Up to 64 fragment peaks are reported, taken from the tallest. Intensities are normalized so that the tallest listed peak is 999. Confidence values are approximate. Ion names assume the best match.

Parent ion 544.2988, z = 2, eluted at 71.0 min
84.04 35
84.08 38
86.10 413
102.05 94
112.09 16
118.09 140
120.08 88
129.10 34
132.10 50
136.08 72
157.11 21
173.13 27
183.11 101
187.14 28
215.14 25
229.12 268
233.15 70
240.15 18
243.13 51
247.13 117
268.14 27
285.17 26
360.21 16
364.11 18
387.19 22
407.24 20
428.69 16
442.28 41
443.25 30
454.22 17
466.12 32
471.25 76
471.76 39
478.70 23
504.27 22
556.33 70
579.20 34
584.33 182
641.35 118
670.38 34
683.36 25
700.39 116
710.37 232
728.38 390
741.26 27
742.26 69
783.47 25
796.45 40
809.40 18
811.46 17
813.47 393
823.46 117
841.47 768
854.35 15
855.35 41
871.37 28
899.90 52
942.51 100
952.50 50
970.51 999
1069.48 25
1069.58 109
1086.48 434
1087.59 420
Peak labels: 118.09 y1 | 247.13 y2 | 360.21 y3 | 504.27 y5 | 285.17 b2 | 471.25 b3 | 584.33 b4 | 641.35 b5 | 728.38 b6 | 841.47 b7 | 970.51 b8 | 229.12 y2-H2O | 268.14 b2-NH3 | 454.22 b3-NH3 | 710.37 b6-H2O | 823.46 b7-H2O | 952.50 b8-H2O | 443.25 a3 | 556.33 a4 | 700.39 a6 | 813.47 a7 | 942.51 a8 | 1087.59 precursor | 215.14 internal IE-CO | 243.13 internal IE | 387.19 internal GSIE | 86.10 imm(L/I) | 102.05 imm(E) | 112.09 imm(R-NH3)
Plausible peptides:
  RQWIGSIEV (confidence 99%)
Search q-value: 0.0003
Protein: Ufm1-specific protease 2 (UFSP2, Q9NUQ7)
Location: 348-356
Measured neutral mass: 1086.583 Da

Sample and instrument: Source organism: Homo sapiens. Sample details: run type: fraction series; strain: SK-N-MC expressing HLA-A*02:01; material: cells; health: Ewing sarcoma; treatment: untreated; extract: HLA class I peptides (bb7.2 immunoprecipitation); fraction: 5. These are peptides measured without any protease digest. Instrument used: Orbitrap Fusion.